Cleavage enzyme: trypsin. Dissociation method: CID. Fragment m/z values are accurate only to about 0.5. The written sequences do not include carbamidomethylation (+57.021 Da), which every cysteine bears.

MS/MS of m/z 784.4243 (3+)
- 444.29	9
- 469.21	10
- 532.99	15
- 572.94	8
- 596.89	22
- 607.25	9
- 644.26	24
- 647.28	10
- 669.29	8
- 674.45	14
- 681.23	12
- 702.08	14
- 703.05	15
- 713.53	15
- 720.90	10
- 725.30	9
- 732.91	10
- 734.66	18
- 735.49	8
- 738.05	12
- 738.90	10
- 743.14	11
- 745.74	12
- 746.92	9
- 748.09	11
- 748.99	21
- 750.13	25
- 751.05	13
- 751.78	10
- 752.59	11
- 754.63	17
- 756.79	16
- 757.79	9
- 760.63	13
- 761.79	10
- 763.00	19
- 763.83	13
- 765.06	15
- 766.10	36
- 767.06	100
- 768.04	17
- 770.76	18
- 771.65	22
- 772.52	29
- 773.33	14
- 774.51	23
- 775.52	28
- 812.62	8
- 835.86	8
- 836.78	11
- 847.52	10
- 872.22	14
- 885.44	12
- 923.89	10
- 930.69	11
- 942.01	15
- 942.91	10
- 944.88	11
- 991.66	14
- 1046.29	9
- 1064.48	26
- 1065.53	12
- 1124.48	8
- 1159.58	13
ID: GALGAVLVYDVTKPTTFENISR (prob. 0.90)
Formula: C106H171N27O33; Error: -0.9 ppm; Bond coverage: 8 of 21
Peak labels:
ion	m/z
b6	469.21
y11 2+	647.28
y13 2+	754.63
y14 2+	835.86
y15 2+	885.44
y16 2+	942.01
y17 2+	991.66
y9	1064.48
y9 isotope	1065.53
b12	1159.58